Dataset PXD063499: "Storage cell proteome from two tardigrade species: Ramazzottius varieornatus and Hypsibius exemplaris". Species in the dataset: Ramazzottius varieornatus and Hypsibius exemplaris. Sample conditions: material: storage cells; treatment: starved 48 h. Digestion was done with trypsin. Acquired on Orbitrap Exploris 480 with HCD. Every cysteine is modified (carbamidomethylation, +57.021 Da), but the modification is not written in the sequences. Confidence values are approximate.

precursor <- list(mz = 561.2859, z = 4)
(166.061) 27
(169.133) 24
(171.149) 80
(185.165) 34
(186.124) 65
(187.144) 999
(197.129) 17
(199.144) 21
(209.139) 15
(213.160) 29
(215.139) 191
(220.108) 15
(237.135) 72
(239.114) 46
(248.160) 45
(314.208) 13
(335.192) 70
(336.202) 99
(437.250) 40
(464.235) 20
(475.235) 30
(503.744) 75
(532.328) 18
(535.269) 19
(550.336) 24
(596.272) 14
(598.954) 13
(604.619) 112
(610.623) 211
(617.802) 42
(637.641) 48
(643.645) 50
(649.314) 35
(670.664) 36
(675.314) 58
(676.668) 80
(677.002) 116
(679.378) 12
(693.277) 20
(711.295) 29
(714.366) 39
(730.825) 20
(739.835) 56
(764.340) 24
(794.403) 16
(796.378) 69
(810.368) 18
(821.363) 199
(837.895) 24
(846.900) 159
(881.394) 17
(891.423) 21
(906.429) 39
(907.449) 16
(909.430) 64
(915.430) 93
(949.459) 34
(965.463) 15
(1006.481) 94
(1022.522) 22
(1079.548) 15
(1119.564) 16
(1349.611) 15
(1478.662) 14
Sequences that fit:
1. TLVVHTLEDDLGKGDNAESTK - 99%
PTMs: none; Molecular formula: C94H156N26O37; Monoisotopic mass: 2241.1125 Da; Precursor mass error: +0.9 ppm; Bond coverage: 19 of 20; Protein's organism: Ramazzottius varieornatus; Neutral mass: 2241.114 Da; Residues the ladder does not order: T20-K21
Interpreted peaks:
  171.149 int(VV-CO)
  185.165 int(LV-CO)
  186.124 int(GK)
  187.144 a2
  197.129 b2-H2O
  199.144 int(VV)
  209.139 int(VH-CO)
  213.160 int(LV)
  215.139 b2
  237.135 int(VH)
  239.114 int(HT)
  248.160 y2
  314.208 b3
  335.192 y3
  336.202 int(VVH)
  437.250 int(VVHT)
  464.235 y4
  475.235 y9²⁺
  503.744 y10²⁺
  532.328 b5-H2O
  535.269 y5
  550.336 b5
  610.623 y17³⁺
  617.802 y12²⁺
  643.645 y18³⁺
  649.314 y6
  675.314 y13²⁺
  676.668 y19³⁺
  677.002 y19³⁺ 13C
  714.366 y20³⁺
  730.825 y14-H2O²⁺
  739.835 y14²⁺
  764.340 y7
  796.378 y15²⁺
  821.363 y8
  837.895 y16-H2O²⁺
  846.900 y16²⁺
  906.429 y17-H2O²⁺
  915.430 y17²⁺
  949.459 y9
  1006.481 y10
  1119.564 y11
  1349.611 y13
  1478.662 y14